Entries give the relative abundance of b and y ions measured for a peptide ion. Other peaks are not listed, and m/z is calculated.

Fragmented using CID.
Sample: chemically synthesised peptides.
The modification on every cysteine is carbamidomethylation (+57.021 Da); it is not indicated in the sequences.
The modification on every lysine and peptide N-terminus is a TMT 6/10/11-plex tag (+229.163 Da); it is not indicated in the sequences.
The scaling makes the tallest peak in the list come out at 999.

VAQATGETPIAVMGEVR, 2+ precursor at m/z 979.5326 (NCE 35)
274.187|30 y2
329.239|210 b1
400.276|290 b2
403.230|10 y3
460.251|60 y4
486.271|10 y9 2+
528.334|470 b3
591.292|999 y5
599.371|360 b4
601.316|30 y11 2+
629.827|10 y12 2+
690.360|120 y6
700.419|260 b5
757.441|160 b6
761.397|180 y7
779.898|30 y15 2+
815.417|40 y16 2+
874.482|60 y8
886.483|579 b7
971.534|340 y9
987.531|310 b8
1072.582|470 y10
1084.584|20 b9
1197.668|120 b10
1201.625|120 y11
1258.646|490 y12
1268.705|180 b11
1359.694|490 y13
1367.773|180 b12
1430.731|410 y14
1498.814|90 b13
1555.835|10 b14
1558.789|190 y15
1629.827|420 y16
1684.878|130 b15
1783.946|100 b16

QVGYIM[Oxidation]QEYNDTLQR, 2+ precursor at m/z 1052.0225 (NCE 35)
358.229|333 b1
457.297|333 b2
514.319|333 b3
517.309|999 y4
677.382|666 b4
790.466|666 b5
873.412|166 y14 2+
909.442|500 y7
1166.544|333 y9
1194.603|166 b8
1313.579|333 y10
1586.736|500 b11
1646.748|333 y13
1745.816|166 y14

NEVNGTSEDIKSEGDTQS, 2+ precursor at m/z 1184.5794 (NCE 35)
344.213|62 b1
473.256|72 b2
572.324|62 b3
686.367|134 b4
723.279|21 y7
743.389|41 b5
813.389|62 y13 2+
823.443|103 b11 2+
844.436|10 b6
866.960|21 b12 2+
931.468|319 b7
1012.977|31 y17 2+
1017.505|999 b15 2+
1060.511|216 b8
1068.029|82 b16 2+
1080.537|247 y8
1132.058|350 b17 2+
1175.538|196 b9
1193.621|113 y9
1288.622|62 b10
1308.648|72 y10
1524.723|41 y12
1645.880|21 b11
1796.835|51 y15
1895.903|31 y16